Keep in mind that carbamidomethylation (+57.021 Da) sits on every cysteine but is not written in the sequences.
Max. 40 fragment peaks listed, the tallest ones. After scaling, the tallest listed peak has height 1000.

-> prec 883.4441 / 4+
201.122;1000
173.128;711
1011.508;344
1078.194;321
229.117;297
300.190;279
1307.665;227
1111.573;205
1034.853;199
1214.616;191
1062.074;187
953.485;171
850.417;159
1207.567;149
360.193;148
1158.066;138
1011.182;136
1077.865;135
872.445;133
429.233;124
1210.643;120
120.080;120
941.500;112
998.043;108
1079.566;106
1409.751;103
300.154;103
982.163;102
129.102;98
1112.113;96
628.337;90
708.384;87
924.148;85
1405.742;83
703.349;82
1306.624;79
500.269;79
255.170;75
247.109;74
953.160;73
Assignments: 1210.643 -> y10; 1158.066 -> y20^2; 1214.616 -> y21^2 +L; 1307.665 -> y23^2 +SV; 924.148 -> y25^3 +GV; 953.160 -> y26^3 +S; 982.163 -> y27^3 +S; 1011.182 -> y28^3 +S; 1034.853 -> y29^3 +A; 1077.865 -> y30^3 +E; 201.122 -> b2 +SL; 300.190 -> b3 +V; 429.233 -> b4 +E; 500.269 -> b5 +A; 129.102 -> y1-H2O; 173.128 -> a2; 229.117 -> internal-VE; 300.154 -> internal-VEA; 120.080 -> imm F; 1011.508 -> y28^3 isotope; 1078.194 -> y30^3 isotope
Proposed peptides:
1. SLVEASSSGVSVLSLCEKGDAMIMEETGKIFKK 0.90
Elemental formula: C151H256N38O52S3; Calculated monoisotopic mass: 3529.7718 Da; Precursor error: -6.9 ppm; From protein: Proliferation-associated protein 2G4 (PA2G4, Q9UQ80); Position in protein: 34-66; Observed mass: 3529.747 Da; Residues the ladder does not order: S1-L2, G9-V10, S11-V12, S14-I23, M24-K33

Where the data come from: The sample was sourced from Homo sapiens. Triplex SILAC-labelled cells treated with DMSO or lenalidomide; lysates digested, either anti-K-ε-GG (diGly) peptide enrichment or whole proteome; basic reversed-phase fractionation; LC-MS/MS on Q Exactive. Conditions of this sample: extract: whole proteome; method: triplex SILAC (light/medium/heavy), basic reversed-phase fractionation, Q Exactive; silac mix: light lenalidomide 1 uM, medium lenalidomide 10 uM, heavy DMSO; fraction: 20. The proteins underwent trypsin digestion. How were the ions fragmented? By HCD.